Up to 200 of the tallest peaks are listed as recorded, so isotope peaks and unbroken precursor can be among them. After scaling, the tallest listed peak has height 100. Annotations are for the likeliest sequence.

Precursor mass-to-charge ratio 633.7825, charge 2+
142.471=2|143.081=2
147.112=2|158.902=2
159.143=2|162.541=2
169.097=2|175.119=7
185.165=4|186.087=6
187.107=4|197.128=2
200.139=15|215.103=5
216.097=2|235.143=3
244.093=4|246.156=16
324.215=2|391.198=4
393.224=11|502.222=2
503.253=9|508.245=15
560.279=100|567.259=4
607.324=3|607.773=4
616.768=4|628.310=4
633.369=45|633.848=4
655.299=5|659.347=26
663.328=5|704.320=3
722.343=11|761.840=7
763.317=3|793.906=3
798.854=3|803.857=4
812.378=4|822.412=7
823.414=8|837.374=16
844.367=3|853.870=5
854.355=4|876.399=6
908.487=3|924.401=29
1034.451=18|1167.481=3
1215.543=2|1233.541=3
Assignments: {"175.12": "y1+", "187.11": "a2+", "215.10": "b2+", "246.16": "y2+", "393.22": "y3+", "508.25": "y4+", "607.32": "y5+", "722.34": "y6+", "837.37": "y7+", "924.40": "y8+", "1034.45": "y9-H2O+", "1167.48": "y10+"}
Putative peptide: VDQSDDVDFAR
Est. probability: 99%
Modifications: none
Chemical formula: C52H79N15O22
Calculated monoisotopic mass: 1265.5524 Da
Mass error: -1.5 ppm
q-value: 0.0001
Order not shown by the fragments: none

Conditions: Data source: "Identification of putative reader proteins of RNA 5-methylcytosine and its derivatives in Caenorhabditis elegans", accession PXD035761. The sample material stems from Caenorhabditis elegans. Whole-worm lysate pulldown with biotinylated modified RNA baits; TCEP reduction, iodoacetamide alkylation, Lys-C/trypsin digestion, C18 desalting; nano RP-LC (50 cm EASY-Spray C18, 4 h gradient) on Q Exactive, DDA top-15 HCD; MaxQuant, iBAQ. Sample conditions: material: whole worm lysate, RNA bait pulldown; time: gravid adult; medium: NGM plates with E. coli HB101. Digestion was done with trypsin. The mass spectrometer was Q Exactive. Where isotope peaks gave a fragment's charge, it was converted to its singly charged m/z.